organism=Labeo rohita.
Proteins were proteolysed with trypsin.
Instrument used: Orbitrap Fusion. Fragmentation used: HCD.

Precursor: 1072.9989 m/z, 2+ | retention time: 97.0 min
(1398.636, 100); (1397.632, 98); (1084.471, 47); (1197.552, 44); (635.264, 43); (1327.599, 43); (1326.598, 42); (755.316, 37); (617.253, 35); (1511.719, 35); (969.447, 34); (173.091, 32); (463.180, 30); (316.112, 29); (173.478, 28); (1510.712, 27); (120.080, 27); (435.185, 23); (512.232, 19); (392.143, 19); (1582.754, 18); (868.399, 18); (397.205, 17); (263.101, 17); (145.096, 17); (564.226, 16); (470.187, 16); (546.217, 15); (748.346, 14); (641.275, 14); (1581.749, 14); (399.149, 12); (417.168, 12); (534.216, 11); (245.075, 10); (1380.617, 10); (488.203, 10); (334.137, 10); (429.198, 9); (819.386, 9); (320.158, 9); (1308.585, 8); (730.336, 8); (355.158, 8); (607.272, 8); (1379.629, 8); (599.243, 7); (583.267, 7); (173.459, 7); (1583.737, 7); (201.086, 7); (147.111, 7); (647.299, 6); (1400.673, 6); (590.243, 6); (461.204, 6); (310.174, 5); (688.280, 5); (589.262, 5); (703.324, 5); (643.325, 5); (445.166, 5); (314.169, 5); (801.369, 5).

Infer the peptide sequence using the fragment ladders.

A precursor at m/z 1072.9989 with charge 2+ means a neutral mass of 2143.983 Da.

y ions read from the C-terminal end; the starting point is water plus a proton (19.018):
y1 147.111: +128.093 = K
y2 310.174: +163.063 = Y
y3 397.205: +87.031 = S
y? 969.447: +572.242 = an unread stretch
y? 1084.471: +115.024 = D
y? 1197.552: +113.081 = L/I
y? 1326.598: +129.046 = E
y? 1397.632: +71.034 = A
y? 1510.712: +113.080 = L/I
y? 1581.749: +71.037 = A
Step from the last y ion to MH+: 563.24 = an unread stretch

Stepping through the b ions from the N-terminus, beginning from a proton (1.007):
b2 173.091: +172.084 = perhaps A + T (order unknown)
b3 320.158: +147.067 = F
b4 435.185: +115.027 = D
b5 564.226: +129.041 = E
b6 635.264: +71.038 = A
b7 748.346: +113.082 = L/I
b8 819.386: +71.040 = A

These steps get as far as <gap 172.084>FDEALAELD<gap 572.242>SYK, leaving the gaps open. Mass does not tell L from I, so L stands for either.

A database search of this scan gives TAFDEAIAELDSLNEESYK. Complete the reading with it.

- TA: calculated 172.085, observed 172.084
- SLNEE: calculated 572.244, observed 572.242
Whole peptide: calculated 2143.980 Da, measured 2143.983.

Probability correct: 0.99
Peak identities: 1398.64 (y_12 isotope) | 1397.63 (y_12) | 1084.47 (y_9) | 1197.55 (y_10) | 635.26 (b_6) | 1327.60 (y_11 isotope) | 1326.60 (y_11) | 617.25 (b_6-18) | 1511.72 (y_13 isotope) | 969.45 (y_8) | 173.09 (b_2) | 463.18 (AFDE internal) | 316.11 (DEA internal) | 1510.71 (y_13) | 120.08 (immonium F) | 435.19 (b_4) | 392.14 (FDE internal) | 1582.75 (y_14 isotope) | 397.21 (y_3) | 263.10 (FD internal) | 145.10 (a_2) | 564.23 (b_5) | 546.22 (b_5-18) | 748.35 (b_7) | 1581.75 (y_14) | 245.08 (DE internal) | 1380.62 (y_12-17) | 334.14 (AFD internal) | 429.20 (DEAI internal) | 819.39 (b_8) | 320.16 (b_3) | 1308.59 (y_11-18) | 730.34 (b_7-18) | 607.27 (a_6) | 1379.63 (y_12-18) | 201.09 (EA internal) | 147.11 (y_1) | 310.17 (y_2) | 314.17 (EAI internal) | 801.37 (b_8-18)